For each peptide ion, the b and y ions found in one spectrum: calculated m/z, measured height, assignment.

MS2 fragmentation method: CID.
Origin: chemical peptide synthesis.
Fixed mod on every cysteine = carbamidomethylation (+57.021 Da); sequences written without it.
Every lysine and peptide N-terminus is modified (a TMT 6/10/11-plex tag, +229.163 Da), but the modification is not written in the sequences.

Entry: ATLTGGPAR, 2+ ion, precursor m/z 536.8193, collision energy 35
{175.1190, 21}(y1) {229.1295, 5}(y5++) {301.2073, 27}(b1) {343.2088, 5}(y3) {400.2303, 7}(y4) {402.2550, 25}(b2)
{457.2518, 18}(y5) {515.3391, 72}(b3) {558.2994, 25}(y6) {616.3867, 31}(b4) {671.3835, 24}(y7) {673.4082, 27}(b5)
{730.4297, 100}(b6) {772.4312, 60}(y8) {827.4824, 4}(b7) {898.5195, 45}(b8)

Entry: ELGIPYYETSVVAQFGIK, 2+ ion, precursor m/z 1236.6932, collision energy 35
{359.2128, 7}(b1) {376.2757, 11}(y1) {472.2969, 16}(b2) {489.3598, 6}(y2) {529.3184, 61}(b3) {546.3813, 13}(y3)
{589.3608, 1}(y9++) {642.4024, 77}(b4) {693.4497, 18}(y4) {739.4551, 4}(b5) {785.9376, 2}(y12++) {821.5082, 10}(y5)
{867.4692, 1}(y13++) {892.5453, 35}(y6) {902.5185, 12}(b6) {915.9956, 2}(y14++) {972.5377, 2}(y15++) {991.6138, 32}(y7)
{1001.0483, 2}(y16++) {1057.5903, 5}(y17++) {1065.5818, 11}(b7) {1090.6823, 12}(y8) {1177.7142, 13}(y9) {1194.6244, 22}(b8)
{1278.7620, 17}(y10) {1295.6721, 6}(b9) {1382.7041, 7}(b10) {1407.8044, 16}(y11) {1481.7726, 10}(b11) {1570.8678, 12}(y12)
{1580.8409, 17}(b12) {1651.8781, 8}(b13) {1733.9312, 5}(y13) {1779.9366, 7}(b14) {1830.9839, 100}(y14) {1927.0050, 4}(b15)
{1944.0680, 3}(y15) {1984.0265, 3}(b16)

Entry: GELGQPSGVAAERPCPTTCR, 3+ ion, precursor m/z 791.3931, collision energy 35
{287.1917, 4}(b1) {335.1496, 2}(y2) {416.2343, 33}(b2) {436.1973, 4}(y3) {446.1942, 4}(y7++) {524.2448, 42}(y8++)
{529.3184, 19}(b3) {537.2449, 2}(y4) {586.3398, 18}(b4) {588.7661, 2}(y9++) {624.2846, 4}(y10++) {634.2977, 18}(y5)
{659.8032, 5}(y11++) {709.3374, 4}(y12++) {714.3984, 100}(b5) {737.8481, 12}(y13++) {741.3991, 56}(b13++) {781.3641, 7}(y14++)
{811.4511, 2}(b6) {829.8905, 67}(y15++) {869.9409, 12}(b15++) {891.3812, 74}(y7) {893.9198, 9}(y16++) {898.4832, 7}(b7)
{918.4672, 2}(b16++) {922.4305, 51}(y17++) {955.5046, 21}(b8) {968.9910, 14}(b17++) {978.9725, 63}(y18++) {1019.5149, 12}(b18++)
{1043.4939, 12}(y19++) {1047.4823, 4}(y8) {1054.5730, 23}(b9) {1099.5303, 40}(b19++) {1125.6101, 7}(b10) {1196.6472, 5}(b11)
{1325.6898, 14}(b12)

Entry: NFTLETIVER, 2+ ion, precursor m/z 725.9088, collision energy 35
{304.1616, 2}(y2) {344.2131, 49}(b1) {373.7058, 1}(y6++) {403.2299, 9}(y3) {491.2816, 39}(b2) {516.3140, 12}(y4)
{554.3058, 4}(y9++) {592.3292, 44}(b3) {617.3617, 88}(y5) {705.4133, 44}(b4) {746.4043, 20}(y6) {834.4559, 100}(b5)
{859.4883, 29}(y7) {935.5035, 64}(b6) {960.5360, 63}(y8) {1048.5876, 35}(b7) {1107.6045, 55}(y9) {1147.6560, 38}(b8)
{1276.6986, 58}(b9)

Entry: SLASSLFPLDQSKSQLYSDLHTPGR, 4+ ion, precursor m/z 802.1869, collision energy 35
{284.1535, 2}(y5++) {317.2022, 2}(b1) {329.1932, 13}(y3) {340.6956, 3}(y6++) {386.8683, 2}(y10+++) {398.2090, 2}(y7++)
{429.5544, 2}(y11+++) {430.2863, 17}(b2) {441.7250, 8}(y8++) {458.5651, 2}(y12+++) {501.3234, 7}(b3) {523.2567, 11}(y9++)
{567.2997, 14}(y5) {577.6511, 3}(y13+++) {579.7988, 4}(y10++) {588.3555, 7}(b4) {606.6617, 3}(y14+++) {643.8280, 22}(y11++)
{649.3480, 17}(y15+++) {675.3875, 20}(b5) {680.3839, 19}(y6) {687.3441, 12}(y12++) {687.6902, 11}(y16+++) {725.3849, 10}(y17+++)
{757.7359, 79}(y18+++) {788.4716, 87}(b6) {806.7587, 1}(y19+++) {844.4534, 1}(y20+++) {865.9730, 9}(y13++) {873.4641, 6}(y21+++)
{882.4428, 16}(y8) {902.4747, 7}(y22+++) {909.4890, 14}(y14++) {917.0297, 20}(b13++) {926.1689, 8}(b21+++) {935.5400, 70}(b7)
{959.8514, 31}(b22+++) {960.5458, 21}(b14++) {963.8484, 6}(y24+++) {973.5183, 18}(y15++) {992.2024, 2}(b23+++) {1011.2095, 9}(b24+++)
{1024.5751, 11}(b15++) {1031.0317, 29}(y16++) {1032.5928, 13}(b8) {1045.5061, 17}(y9) {1081.1171, 16}(b16++) {1087.5739, 10}(y17++)
{1136.1002, 100}(y18++) {1145.6768, 6}(b9) {1158.5902, 9}(y10) {1162.6488, 6}(b17++) {1206.1648, 3}(b18++) {1209.6344, 8}(y19++)
{1260.7037, 9}(b10) {1263.6782, 17}(b19++) {1266.1764, 3}(y20++) {1286.6488, 2}(y11) {1320.2202, 11}(b20++) {1373.6808, 4}(y12)
{1445.2690, 2}(y24++)

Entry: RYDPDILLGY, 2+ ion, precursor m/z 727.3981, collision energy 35
{239.1026, 2}(y2) {352.1867, 4}(y3) {386.2713, 2}(b1) {438.7243, 48}(b5++) {465.2708, 2}(y4) {495.2663, 21}(b6++)
{549.3347, 2}(b2) {551.8083, 72}(b7++) {578.3548, 4}(y5) {608.3504, 48}(b8++) {636.8611, 37}(b9++) {664.3616, 100}(b3)
{790.4345, 36}(y7) {876.4413, 19}(b5) {989.5254, 10}(b6) {1102.6094, 18}(b7) {1215.6935, 3}(b8) {1272.7150, 1}(b9)

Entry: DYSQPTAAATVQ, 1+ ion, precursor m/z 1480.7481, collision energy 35
{508.2605, 9}(b2) {595.2925, 14}(b3) {723.3511, 88}(b4) {758.4043, 11}(y8) {820.4039, 8}(b5) {921.4515, 30}(b6)
{992.4886, 71}(b7) {1063.5258, 100}(b8) {1134.5629, 95}(b9) {1136.5582, 5}(y11) {1235.6106, 74}(b10) {1334.6790, 80}(b11)

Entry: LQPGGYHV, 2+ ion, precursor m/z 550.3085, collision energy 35
{255.1452, 19}(y2) {315.1557, 2}(y6++) {343.2543, 6}(b1) {418.2085, 3}(y3) {471.3128, 30}(b2) {475.2299, 3}(y4)
{491.7690, 100}(b7++) {532.2514, 11}(y5) {625.3871, 4}(b4) {629.3042, 16}(y6) {682.4086, 12}(b5) {757.3628, 2}(y7)
{845.4719, 83}(b6)

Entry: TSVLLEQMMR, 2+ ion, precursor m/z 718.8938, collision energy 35
{306.1594, 5}(y2) {331.2179, 20}(b1) {418.2499, 26}(b2) {437.1999, 10}(y3) {460.7383, 2}(y7++) {510.2725, 1}(y8++)
{517.3184, 49}(b3) {553.7885, 5}(y9++) {565.2585, 96}(y4) {630.4024, 90}(b4) {694.3011, 29}(y5) {743.4865, 74}(b5)
{807.3851, 34}(y6) {872.5291, 100}(b6) {920.4692, 64}(y7) {1000.5876, 58}(b7) {1019.5377, 22}(y8) {1106.5697, 61}(y9)
{1131.6281, 30}(b8) {1262.6686, 23}(b9)

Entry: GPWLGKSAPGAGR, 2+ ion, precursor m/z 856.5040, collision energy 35
{287.1917, 15}(b1) {303.1775, 3}(y3) {360.1990, 3}(y4) {384.2444, 3}(b2) {457.2518, 73}(y5) {486.7930, 4}(y8++)
{515.3038, 8}(y9++) {528.2889, 17}(y6) {549.3472, 4}(b6++) {570.3237, 35}(b3) {571.8458, 11}(y10++) {592.8632, 12}(b7++)
{615.3209, 35}(y7) {628.3818, 25}(b8++) {664.8854, 2}(y11++) {676.9082, 4}(b9++) {683.4078, 60}(b4) {705.4189, 12}(b10++)
{713.4119, 100}(y12++) {740.4293, 30}(b5) {769.4482, 31}(b12++) {972.5788, 12}(y8) {1029.6002, 88}(y9) {1097.6871, 31}(b6)
{1142.6843, 28}(y10) {1184.7192, 25}(b7) {1255.7563, 69}(b8) {1328.7637, 10}(y11) {1352.8091, 3}(b9) {1409.8306, 6}(b10)
{1425.8164, 42}(y12) {1480.8677, 5}(b11) {1537.8892, 32}(b12)